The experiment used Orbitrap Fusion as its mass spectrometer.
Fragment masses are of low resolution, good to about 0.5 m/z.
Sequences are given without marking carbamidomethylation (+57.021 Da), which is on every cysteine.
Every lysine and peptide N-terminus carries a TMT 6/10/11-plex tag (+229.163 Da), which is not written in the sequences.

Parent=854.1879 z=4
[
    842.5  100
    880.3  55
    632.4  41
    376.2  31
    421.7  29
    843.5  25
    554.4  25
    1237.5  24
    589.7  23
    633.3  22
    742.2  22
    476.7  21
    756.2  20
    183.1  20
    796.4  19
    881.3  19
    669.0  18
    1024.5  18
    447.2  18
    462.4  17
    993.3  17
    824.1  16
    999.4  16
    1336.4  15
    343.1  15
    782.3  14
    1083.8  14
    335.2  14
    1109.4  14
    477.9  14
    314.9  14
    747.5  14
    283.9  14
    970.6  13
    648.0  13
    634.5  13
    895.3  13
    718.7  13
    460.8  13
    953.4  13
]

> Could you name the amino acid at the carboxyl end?
K = lysine.

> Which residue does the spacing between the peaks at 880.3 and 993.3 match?
The gap is 113.0, which matches leucine or isoleucine (L/I), residue mass 113.1.

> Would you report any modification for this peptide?
Yes, the peptide bears phosphorylation on S3 and oxidation on M16.

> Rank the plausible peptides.
AAS[Phospho]IDLLEDVFSNLDM[Oxidation]EAALQPLGQAK (prob. 99%)

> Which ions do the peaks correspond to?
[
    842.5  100 [y_6+]
    880.3  55 [b_6+]
    632.4  41 [y_4+]
    376.2  31 [y_1+]
    421.7  29 [y_6++]
    843.5  25 [y_6+ isotope]
    554.4  25 [?]
    1237.5  24 [b_9+]
    589.7  23 [?]
    633.3  22 [y_4+ isotope]
    742.2  22 [?]
    476.7  21 [?]
    756.2  20 [?]
    183.1  20 [?]
    796.4  19 [?]
    881.3  19 [b_6+ isotope]
    669.0  18 [b_10++ or y_11-H2O++]
    1024.5  18 [b_8-H3PO4+]
    447.2  18 [y_2+]
    462.4  17 [?]
    993.3  17 [b_7+]
    824.1  16 [?]
    999.4  16 [?]
    1336.4  15 [?]
    343.1  15 [?]
    782.3  14 [?]
    1083.8  14 [?]
    335.2  14 [?]
    1109.4  14 [?]
    477.9  14 [?]
    314.9  14 [?]
    747.5  14 [?]
    283.9  14 [?]
    970.6  13 [y_7+]
    648.0  13 [?]
    634.5  13 [?]
    895.3  13 [?]
    718.7  13 [?]
    460.8  13 [?]
    953.4  13 [y_7-NH3+]
]

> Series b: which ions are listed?
b6, b7 and b9.